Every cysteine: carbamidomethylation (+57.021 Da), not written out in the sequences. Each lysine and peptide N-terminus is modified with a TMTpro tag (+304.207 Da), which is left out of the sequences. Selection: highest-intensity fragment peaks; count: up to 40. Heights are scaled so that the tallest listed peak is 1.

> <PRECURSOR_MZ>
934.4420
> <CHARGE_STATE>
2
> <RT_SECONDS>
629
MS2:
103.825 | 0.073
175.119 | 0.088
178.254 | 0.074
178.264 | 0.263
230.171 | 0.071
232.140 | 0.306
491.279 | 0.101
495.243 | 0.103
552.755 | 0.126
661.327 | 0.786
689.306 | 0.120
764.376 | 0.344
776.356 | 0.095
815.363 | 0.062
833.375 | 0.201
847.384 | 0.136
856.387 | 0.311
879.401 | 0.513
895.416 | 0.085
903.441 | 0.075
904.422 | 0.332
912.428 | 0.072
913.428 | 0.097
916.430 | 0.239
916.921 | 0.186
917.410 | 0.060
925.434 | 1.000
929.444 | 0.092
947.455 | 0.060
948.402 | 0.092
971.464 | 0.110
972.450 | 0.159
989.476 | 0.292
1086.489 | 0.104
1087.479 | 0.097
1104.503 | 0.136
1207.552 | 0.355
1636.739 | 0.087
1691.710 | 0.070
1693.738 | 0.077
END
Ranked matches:
* GETGDDGRDGVGSEGR [probable, 90%]
Theoretical neutral mass: 1866.8629 Da
Matched intensity: 66%
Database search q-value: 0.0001
Taxon: Mus musculus
Assignments:
- 175.119: y1
- 232.140: y2
- 491.279: b2
- 495.243: y10(2+)
- 552.755: y11(2+)
- 661.327: y7
- 689.306: y14(2+)
- 764.376: b5
- 776.356: y8
- 847.384: b15(2+)
- 879.401: b6
- 925.434: prec-H2O(2+)
- 971.464: y10-H2O
- 972.450: y10-NH3
- 989.476: y10
- 1086.489: y11-H2O
- 1087.479: y11-NH3
- 1104.503: y11
- 1207.552: b9
- 1636.739: b14

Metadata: Sample origin: Mus musculus. Conditions of this sample: material: heart. The protein sample was treated with trypsin for digestion. How were the spectra acquired? On Orbitrap Fusion Lumos, using HCD.